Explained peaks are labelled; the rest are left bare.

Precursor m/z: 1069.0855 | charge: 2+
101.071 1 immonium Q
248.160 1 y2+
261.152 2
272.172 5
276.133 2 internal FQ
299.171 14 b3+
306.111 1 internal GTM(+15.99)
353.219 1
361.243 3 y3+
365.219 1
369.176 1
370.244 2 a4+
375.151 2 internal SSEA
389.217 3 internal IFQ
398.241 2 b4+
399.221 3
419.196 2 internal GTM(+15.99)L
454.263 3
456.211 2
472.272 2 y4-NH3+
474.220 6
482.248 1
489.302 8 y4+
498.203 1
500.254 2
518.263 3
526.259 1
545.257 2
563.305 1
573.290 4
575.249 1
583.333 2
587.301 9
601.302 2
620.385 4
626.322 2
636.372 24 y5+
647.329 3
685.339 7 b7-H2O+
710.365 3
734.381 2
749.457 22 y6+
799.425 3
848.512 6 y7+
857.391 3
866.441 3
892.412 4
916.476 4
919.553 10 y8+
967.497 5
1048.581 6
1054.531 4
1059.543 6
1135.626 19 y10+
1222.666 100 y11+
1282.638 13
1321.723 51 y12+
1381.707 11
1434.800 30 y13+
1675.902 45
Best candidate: LGQVGTM(+15.99)LVSSEAVIFQLTK - high
Chemical formula: C95H161N23O30S
Calculated mass: 2136.1500 Da
Error: +3.0 ppm
Matched intensity: 64%
Protein match: Isochorismatase-like domain-containing protein (PPAR00522_LOCUS15219, A0A7S0V9V2)
Position in protein: 156-175

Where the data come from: The biological source of the sample is Polytomella sp. SAG 198.80. Experimental condition: strain: SAG 198.80; material: cells; medium: HBP medium with butyrate (1 gC/L); time: exponential growth phase. Digest: trypsin. Data were collected on Q Exactive HF.